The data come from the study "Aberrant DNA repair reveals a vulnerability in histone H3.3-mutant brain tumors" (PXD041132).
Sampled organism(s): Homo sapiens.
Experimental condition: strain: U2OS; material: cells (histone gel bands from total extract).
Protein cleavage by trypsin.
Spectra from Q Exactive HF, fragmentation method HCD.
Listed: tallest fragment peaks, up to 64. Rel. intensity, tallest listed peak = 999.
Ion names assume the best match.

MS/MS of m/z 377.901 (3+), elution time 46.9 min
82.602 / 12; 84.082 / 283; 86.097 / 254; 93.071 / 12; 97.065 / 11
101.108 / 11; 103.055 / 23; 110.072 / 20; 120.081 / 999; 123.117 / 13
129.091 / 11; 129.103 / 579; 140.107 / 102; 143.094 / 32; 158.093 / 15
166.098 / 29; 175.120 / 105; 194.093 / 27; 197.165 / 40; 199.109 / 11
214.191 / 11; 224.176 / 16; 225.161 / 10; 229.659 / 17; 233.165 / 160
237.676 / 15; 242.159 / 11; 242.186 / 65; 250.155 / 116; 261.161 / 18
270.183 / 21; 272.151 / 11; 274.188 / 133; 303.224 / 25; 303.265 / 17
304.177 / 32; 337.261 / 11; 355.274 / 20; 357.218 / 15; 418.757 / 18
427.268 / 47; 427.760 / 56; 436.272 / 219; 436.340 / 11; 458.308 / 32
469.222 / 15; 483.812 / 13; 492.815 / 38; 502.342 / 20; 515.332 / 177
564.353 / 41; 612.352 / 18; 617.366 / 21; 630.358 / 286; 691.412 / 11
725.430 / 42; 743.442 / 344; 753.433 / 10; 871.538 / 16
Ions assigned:
y1 175.120
y2 274.188
y3 458.308
y3++ 229.659
y4 515.332
y5 630.358
y6 743.442
y7 871.538
y7++ 436.272
y8++ 492.815
b2 261.161
b4 502.342
b5 617.366
y1-NH3 158.093
y5-H2O 612.352
y6-H2O 725.430
y7-H2O++ 427.268
y7-NH3++ 427.760
y8-H2O++ 483.812
a2 233.165
internal IK-CO 214.191
internal IK 242.186
internal IKI 355.274
Imm-K-NH3 84.082
Imm-L/I 86.097
Imm-K 101.108
Imm-F 120.081
Proposed sequence: FIKIDGK(prop)VR (prob. 45%); or FLKIDGK(prop)VR (prob. 45%)
Mass alone cannot separate the I and L versions.